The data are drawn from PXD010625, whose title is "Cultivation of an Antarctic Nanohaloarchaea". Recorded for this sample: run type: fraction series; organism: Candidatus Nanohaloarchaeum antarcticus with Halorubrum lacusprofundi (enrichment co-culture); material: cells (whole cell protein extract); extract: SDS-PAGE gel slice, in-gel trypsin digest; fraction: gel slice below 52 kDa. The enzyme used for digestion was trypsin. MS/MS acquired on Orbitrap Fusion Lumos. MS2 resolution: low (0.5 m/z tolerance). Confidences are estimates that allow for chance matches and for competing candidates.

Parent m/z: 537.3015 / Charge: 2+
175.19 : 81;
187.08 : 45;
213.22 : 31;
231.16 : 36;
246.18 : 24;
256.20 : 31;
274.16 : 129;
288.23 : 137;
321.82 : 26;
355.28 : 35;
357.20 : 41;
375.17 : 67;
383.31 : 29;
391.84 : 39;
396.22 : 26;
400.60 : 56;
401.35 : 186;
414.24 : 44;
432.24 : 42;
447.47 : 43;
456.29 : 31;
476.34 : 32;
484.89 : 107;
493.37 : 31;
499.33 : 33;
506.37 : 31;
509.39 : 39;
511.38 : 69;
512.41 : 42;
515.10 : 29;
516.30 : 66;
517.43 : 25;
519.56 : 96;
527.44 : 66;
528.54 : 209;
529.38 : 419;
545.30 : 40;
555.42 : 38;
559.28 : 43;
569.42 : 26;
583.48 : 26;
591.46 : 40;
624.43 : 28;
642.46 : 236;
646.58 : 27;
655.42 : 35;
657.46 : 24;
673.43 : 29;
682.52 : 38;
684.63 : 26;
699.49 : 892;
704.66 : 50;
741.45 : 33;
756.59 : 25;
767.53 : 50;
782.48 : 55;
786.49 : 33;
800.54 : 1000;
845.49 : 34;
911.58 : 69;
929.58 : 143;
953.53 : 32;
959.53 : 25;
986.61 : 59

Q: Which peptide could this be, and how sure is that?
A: SGETGLQILR
Est. probability: 0.99

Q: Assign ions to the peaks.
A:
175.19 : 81 [y1];
187.08 : 45 [?];
213.22 : 31 [?];
231.16 : 36 [?];
246.18 : 24 [a3];
256.20 : 31 [b3-H2O];
274.16 : 129 [b3];
288.23 : 137 [y2];
321.82 : 26 [?];
355.28 : 35 [?];
357.20 : 41 [b4-H2O];
375.17 : 67 [b4];
383.31 : 29 [y3-H2O];
391.84 : 39 [?];
396.22 : 26 [?];
400.60 : 56 [?];
401.35 : 186 [y3];
414.24 : 44 [b5-H2O];
432.24 : 42 [b5];
447.47 : 43 [?];
456.29 : 31 [?];
476.34 : 32 [?];
484.89 : 107 [y9-H2O++];
493.37 : 31 [?];
499.33 : 33 [?];
506.37 : 31 [?];
509.39 : 39 [?];
511.38 : 69 [y4-H2O];
512.41 : 42 [?];
515.10 : 29 [?];
516.30 : 66 [?];
517.43 : 25 [?];
519.56 : 96 [?];
527.44 : 66 [?];
528.54 : 209 [prec-H2O++];
529.38 : 419 [y4];
545.30 : 40 [b6];
555.42 : 38 [?];
559.28 : 43 [?];
569.42 : 26 [?];
583.48 : 26 [?];
591.46 : 40 [?];
624.43 : 28 [y5-H2O];
642.46 : 236 [y5];
646.58 : 27 [?];
655.42 : 35 [b7-H2O];
657.46 : 24 [?];
673.43 : 29 [b7];
682.52 : 38 [y6-NH3];
684.63 : 26 [?];
699.49 : 892 [y6];
704.66 : 50 [?];
741.45 : 33 [?];
756.59 : 25 [?];
767.53 : 50 [?];
782.48 : 55 [y7-H2O];
786.49 : 33 [b8];
800.54 : 1000 [y7];
845.49 : 34 [?];
911.58 : 69 [y8-H2O];
929.58 : 143 [y8];
953.53 : 32 [?];
959.53 : 25 [?];
986.61 : 59 [y9]

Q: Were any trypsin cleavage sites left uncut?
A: No site was missed.

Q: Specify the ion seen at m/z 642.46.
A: The ion y5 accounts for m/z 642.46: the last 5 residues (LQILR), charge 1+.

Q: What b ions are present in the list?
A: b3, b4, b5, b6, b7 and b8.

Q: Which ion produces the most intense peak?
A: For m/z 800.54, the assignment is y7: the last 7 residues (TGLQILR), charge 1+.